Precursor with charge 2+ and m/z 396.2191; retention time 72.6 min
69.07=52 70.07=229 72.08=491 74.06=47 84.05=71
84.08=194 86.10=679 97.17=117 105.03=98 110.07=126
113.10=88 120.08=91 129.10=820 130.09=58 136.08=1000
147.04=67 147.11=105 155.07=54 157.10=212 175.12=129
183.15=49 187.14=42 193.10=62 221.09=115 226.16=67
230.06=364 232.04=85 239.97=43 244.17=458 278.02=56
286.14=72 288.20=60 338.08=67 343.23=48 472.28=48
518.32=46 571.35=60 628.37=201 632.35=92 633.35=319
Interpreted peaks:
y1	147.11
y2	244.17
y3	343.23
y4	472.28
y5	571.35
y6	628.37
b2	221.09
y1-H2O	129.10
y1-NH3	130.09
y2-H2O	226.16
a2	193.10
internal-GV	157.10
internal-GVE	286.14
imm(P)	70.07
imm(V)	72.08
imm(E-H2O)	84.05
imm(K-NH3)	84.08
imm(Y)	136.08
Candidate: YGVEVPK, very likely, 95%
Molecular formula: C37H58N8O11; Calculated monoisotopic mass: 790.4225 Da; Error: +1.4 ppm; Cleavages seen: 6 of 6; Protein match: RE04053p (Upf2, Q9W3L1); Species: Drosophila melanogaster

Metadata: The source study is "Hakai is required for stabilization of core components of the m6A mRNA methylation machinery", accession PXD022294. Species of origin: Drosophila melanogaster. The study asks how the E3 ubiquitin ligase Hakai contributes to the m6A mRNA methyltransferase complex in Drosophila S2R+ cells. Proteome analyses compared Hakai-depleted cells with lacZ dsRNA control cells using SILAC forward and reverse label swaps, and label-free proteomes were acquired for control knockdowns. Experimental condition: strain: S2R+; material: cells; genotype: control knockdown (lacZ dsRNA). The digest was prepared with trypsin. Fragmentation by HCD; spectra measured on Q Exactive Plus.